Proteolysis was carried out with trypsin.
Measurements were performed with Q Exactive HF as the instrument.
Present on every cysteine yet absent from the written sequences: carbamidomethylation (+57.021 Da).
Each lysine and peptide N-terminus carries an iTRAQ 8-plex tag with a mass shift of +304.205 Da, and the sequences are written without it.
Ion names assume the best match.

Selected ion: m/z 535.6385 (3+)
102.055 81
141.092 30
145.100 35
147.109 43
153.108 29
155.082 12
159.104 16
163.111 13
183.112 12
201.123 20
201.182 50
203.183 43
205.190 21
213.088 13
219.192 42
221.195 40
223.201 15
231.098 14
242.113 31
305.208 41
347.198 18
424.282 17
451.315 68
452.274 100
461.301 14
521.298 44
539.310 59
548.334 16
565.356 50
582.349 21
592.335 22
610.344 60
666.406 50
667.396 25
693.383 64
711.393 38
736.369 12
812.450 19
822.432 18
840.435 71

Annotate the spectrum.
451.315 [y1], 565.356 [y2], 666.406 [y3], 452.274 [b1], 539.310 [b2], 610.344 [b3], 711.393 [b4], 840.435 [b5], 548.334 [y2-NH3], 521.298 [b2-H2O], 592.335 [b3-H2O], 693.383 [b4-H2O], 822.432 [b5-H2O], 424.282 [a1], 582.349 [a3], 183.112 [VT-H2O internal], 201.123 [VT internal], 213.088 [TE-H2O internal], 231.098 [TE internal], 102.055 [E immonium], 305.208 [tag ion]

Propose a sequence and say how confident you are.
FSATEVTNK 99%

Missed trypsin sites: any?
No, none.